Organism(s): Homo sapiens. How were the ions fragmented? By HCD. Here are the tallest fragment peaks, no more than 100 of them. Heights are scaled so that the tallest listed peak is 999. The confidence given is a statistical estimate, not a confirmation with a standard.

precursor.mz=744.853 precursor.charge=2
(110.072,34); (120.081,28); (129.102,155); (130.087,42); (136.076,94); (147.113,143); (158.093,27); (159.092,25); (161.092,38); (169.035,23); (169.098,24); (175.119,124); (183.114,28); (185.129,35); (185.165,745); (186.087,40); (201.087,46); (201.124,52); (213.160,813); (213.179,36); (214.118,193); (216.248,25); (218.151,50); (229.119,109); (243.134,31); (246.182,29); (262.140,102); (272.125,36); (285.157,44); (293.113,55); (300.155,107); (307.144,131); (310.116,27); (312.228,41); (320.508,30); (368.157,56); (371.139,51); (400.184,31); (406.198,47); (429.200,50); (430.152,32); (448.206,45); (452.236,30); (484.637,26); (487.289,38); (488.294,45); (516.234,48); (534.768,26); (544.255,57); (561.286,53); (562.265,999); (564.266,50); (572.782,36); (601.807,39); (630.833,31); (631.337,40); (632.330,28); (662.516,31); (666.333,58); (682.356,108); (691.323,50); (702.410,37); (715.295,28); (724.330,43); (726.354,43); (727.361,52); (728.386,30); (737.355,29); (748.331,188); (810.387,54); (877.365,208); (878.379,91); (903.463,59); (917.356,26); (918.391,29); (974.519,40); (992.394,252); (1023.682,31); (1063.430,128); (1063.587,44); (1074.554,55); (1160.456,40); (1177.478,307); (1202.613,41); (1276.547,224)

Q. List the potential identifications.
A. LVVNADEGEPGTC[Carbamidomethyl]K - 0.99

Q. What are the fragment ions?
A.
  129.102 y1-H2O
  130.087 y1-NH3
  147.113 y1
  158.093 internal NA-CO
  185.165 a2
  186.087 internal NA
  213.160 b2
  214.118 internal VN
  285.157 internal VNA
  307.144 y2
  312.228 b3
  400.184 internal VNAD
  544.255 y5-H2O
  562.265 y5
  748.331 y7
  877.365 y8
  992.394 y9
  1063.430 y10
  1160.456 y11-NH3
  1177.478 y11
  1276.547 y12

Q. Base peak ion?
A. The identity of the m/z 562.265 peak is y5: the last 5 residues (PGTCK), charge 1+.

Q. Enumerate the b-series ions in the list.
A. b2 and b3.

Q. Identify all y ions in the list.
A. y1, y2, y5, y7, y8, y9, y10, y11 and y12.